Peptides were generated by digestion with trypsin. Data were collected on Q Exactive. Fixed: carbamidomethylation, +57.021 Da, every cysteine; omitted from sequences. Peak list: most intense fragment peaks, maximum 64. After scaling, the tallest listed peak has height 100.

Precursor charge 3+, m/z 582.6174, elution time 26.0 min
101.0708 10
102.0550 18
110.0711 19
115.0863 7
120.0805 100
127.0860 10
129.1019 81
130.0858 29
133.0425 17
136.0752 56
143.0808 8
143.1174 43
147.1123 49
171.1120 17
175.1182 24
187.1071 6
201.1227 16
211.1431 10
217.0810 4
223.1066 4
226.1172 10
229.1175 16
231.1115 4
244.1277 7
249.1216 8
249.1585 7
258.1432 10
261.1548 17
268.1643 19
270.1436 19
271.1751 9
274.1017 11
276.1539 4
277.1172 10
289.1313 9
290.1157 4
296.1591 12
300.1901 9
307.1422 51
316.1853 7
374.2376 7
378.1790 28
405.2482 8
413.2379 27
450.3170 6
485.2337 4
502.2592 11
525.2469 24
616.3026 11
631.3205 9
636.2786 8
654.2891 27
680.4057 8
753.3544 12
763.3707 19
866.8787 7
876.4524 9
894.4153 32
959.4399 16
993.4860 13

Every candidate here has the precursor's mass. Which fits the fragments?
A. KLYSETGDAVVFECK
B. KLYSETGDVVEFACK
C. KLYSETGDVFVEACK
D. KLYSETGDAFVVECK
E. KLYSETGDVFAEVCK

Candidate B. Matched b and y ions per candidate: 4 for A, 9 for B, 7 for C, 4 for D and 6 for E.

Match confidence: very high, 99%
Marked peaks:
  102.0550 immonium E
  120.0805 immonium F
  129.1019 y1-18
  130.0858 y1-17
  133.0425 immonium C(cam)
  136.0752 immonium Y
  147.1123 y1
  201.1227 int VE-28
  217.0810 int SE
  229.1175 int VE
  249.1216 int EF-28
  274.1017 int TGD
  277.1172 int EF
  289.1313 y2-18
  290.1157 y2-17
  307.1422 y2
  378.1790 y3
  405.2482 b3
  525.2469 y4
  636.2786 y5-18
  654.2891 y5
  753.3544 y6
  894.4153 b8
  993.4860 b9